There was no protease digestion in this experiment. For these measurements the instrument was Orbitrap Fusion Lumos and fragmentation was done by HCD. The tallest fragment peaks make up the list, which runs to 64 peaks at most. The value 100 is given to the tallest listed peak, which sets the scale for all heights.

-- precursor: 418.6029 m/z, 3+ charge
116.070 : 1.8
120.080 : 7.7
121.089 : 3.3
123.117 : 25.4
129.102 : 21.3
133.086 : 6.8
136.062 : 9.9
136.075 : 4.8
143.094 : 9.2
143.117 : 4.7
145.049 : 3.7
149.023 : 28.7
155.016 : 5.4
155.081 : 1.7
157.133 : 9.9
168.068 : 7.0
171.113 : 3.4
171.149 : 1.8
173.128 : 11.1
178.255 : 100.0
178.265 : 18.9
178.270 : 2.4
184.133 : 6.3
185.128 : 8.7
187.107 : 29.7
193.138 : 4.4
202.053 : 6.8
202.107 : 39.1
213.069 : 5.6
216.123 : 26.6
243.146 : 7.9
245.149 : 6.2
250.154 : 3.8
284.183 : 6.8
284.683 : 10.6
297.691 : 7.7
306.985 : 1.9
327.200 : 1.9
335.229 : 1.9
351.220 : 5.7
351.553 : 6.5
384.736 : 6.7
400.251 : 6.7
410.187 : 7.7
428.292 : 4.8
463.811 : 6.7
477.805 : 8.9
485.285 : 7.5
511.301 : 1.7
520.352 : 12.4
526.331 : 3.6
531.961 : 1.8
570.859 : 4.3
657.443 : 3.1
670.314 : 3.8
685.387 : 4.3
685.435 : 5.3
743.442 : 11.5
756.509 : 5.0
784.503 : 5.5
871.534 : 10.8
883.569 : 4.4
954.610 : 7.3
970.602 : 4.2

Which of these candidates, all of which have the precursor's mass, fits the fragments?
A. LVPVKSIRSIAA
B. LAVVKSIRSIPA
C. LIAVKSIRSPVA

Answer: B

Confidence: 99%
What each peak is: 157.133 [a2], 185.128 [b2], 187.107 [y2], 477.805 [b9^2], 526.331 [y10-H2O^2], 570.859 [y11^2], 743.442 [y7], 871.534 [y8], 954.610 [b9], 970.602 [y9]